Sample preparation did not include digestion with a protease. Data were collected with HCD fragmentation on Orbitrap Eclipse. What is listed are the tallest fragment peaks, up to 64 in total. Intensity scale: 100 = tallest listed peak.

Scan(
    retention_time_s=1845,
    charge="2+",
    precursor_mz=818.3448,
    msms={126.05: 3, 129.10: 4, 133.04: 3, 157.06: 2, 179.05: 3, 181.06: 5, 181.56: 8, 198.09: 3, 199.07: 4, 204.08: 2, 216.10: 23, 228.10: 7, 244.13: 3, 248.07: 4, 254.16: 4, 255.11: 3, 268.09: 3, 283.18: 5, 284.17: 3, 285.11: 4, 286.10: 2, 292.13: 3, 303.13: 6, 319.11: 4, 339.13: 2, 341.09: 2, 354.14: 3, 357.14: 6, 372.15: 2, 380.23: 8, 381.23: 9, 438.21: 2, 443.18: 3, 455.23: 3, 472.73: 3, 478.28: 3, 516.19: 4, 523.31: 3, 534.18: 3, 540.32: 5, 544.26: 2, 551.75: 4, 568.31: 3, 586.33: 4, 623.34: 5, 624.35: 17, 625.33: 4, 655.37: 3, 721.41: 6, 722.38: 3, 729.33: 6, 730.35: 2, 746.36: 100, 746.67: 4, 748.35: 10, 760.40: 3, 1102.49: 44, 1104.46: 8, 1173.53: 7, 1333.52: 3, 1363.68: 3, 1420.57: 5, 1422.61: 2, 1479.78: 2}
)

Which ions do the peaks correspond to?
179.05 y1
292.13 y2
746.36 y6
1102.49 y10
551.75 y10++
1173.53 y11
1420.57 y13
216.10 b2
303.13 b3
534.18 b5
729.33 b14++
198.09 b2-H2O
199.07 b2-NH3
285.11 b3-H2O
286.10 b3-NH3
516.19 b5-H2O
248.07 internal SC(+57.02)
254.16 internal PR
319.11 internal SC(+57.02)A
357.14 internal PGSD
455.23 internal PRSN
133.04 imm(C(cam))

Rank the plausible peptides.
SQSC(+57.02)APGSDPRSNLC(+57.02) (99%)